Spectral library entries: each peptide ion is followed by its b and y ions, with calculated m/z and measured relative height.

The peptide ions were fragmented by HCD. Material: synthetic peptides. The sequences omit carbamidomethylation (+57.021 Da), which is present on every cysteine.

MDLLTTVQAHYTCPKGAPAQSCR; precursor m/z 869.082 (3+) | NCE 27
175.12 4 y_1
247.07 23 b_2
360.16 53 b_3
473.24 9 b_4
536.27 7 y_10++
574.29 8 b_5
616.29 6 y_11++
666.81 5 y_12++
718.33 13 y_6
748.34 10 y_13++
774.41 4 b_7
789.37 4 y_7
816.87 24 y_14++
846.39 14 y_8
852.39 24 y_15++
908.94 7 b_16++
916.42 47 y_16++
944.46 5 b_17++
965.95 33 y_17++
1016.48 56 y_18++
1067.00 100 y_19++
1071.54 9 y_10
1123.54 23 y_20++
1180.09 5 y_21++
1216.06 3 b_22++
1231.57 5 y_11
1332.61 4 y_12

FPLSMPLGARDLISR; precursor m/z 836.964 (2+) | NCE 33
175.12 59 y_1
245.13 50 b_2
262.15 12 y_2
358.21 17 b_3
375.24 7 y_3
445.24 25 b_4
488.32 100 y_4
549.32 42 y_10++
576.29 16 b_5
593.31 4 b_11++
603.35 11 y_5
614.85 18 y_11++
658.36 17 y_12++
706.39 9 b_13++
714.90 17 y_13++
759.45 3 y_6
763.43 67 y_14++
786.42 3 b_7
887.51 6 y_8
914.48 3 b_9
1070.58 5 b_10
1097.64 33 y_10
1185.61 78 b_11
1228.68 6 y_11
1298.69 40 b_12
1315.72 13 y_12
1411.78 21 b_13
1428.80 7 y_13
1498.81 20 b_14

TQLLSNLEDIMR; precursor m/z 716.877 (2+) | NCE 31
175.12 9 y_1
230.11 100 b_2
306.16 6 y_2
343.20 55 b_3
419.24 11 y_3
456.28 4 b_4
534.27 7 y_4
657.36 4 b_6
663.31 16 y_5
776.40 10 y_6
890.44 19 y_7
977.47 80 y_8
1090.56 47 y_9
1203.64 49 y_10